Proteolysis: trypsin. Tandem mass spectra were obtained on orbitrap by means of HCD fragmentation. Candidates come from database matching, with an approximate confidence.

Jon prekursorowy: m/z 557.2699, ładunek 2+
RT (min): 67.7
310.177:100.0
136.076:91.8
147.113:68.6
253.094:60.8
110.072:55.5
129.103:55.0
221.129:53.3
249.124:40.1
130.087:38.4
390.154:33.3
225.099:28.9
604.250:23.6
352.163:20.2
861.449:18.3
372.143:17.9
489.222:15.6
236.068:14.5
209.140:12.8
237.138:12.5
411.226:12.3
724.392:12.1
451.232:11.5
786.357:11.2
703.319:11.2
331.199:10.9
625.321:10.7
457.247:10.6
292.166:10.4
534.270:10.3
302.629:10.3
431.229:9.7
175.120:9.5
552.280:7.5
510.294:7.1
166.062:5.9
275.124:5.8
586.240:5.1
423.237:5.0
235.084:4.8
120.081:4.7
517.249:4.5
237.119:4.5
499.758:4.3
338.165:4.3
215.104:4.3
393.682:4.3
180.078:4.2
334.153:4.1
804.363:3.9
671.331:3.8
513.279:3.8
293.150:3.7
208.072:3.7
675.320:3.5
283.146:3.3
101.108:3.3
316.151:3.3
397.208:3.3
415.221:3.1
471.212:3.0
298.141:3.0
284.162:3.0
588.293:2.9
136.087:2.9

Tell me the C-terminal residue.
K, lysine.

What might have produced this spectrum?
DHHVDVTYK
Confidence: 0.99

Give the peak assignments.
- 101.108: immonium K
- 110.072: immonium H
- 129.103: y(1)-H2O+
- 130.087: y(1)-NH3+
- 136.076: immonium Y
- 147.113: y(1)+
- 209.140: internal HV-CO
- 215.104: internal VD
- 225.099: a(2)+
- 235.084: b(2)-H2O+
- 237.138: internal HV
- 253.094: b(2)+
- 275.124: internal HH
- 292.166: y(2)-H2O+
- 293.150: y(2)-NH3+
- 298.141: internal DVT-H2O
- 302.629: b(5)++
- 310.177: y(2)+
- 316.151: internal DVT
- 352.163: b(6)++
- 372.143: b(3)-H2O+
- 390.154: b(3)+
- 393.682: b(7)-H2O++
- 411.226: y(3)+
- 415.221: internal VDVT
- 431.229: y(7)++
- 451.232: internal HVDV
- 471.212: b(4)-H2O+
- 489.222: b(4)+
- 499.758: y(8)++
- 510.294: y(4)+
- 586.240: b(5)-H2O+
- 604.250: b(5)+
- 625.321: y(5)+
- 675.320: a(6)+
- 703.319: b(6)+
- 724.392: y(6)+
- 786.357: b(7)-H2O+
- 804.363: b(7)+
- 861.449: y(7)+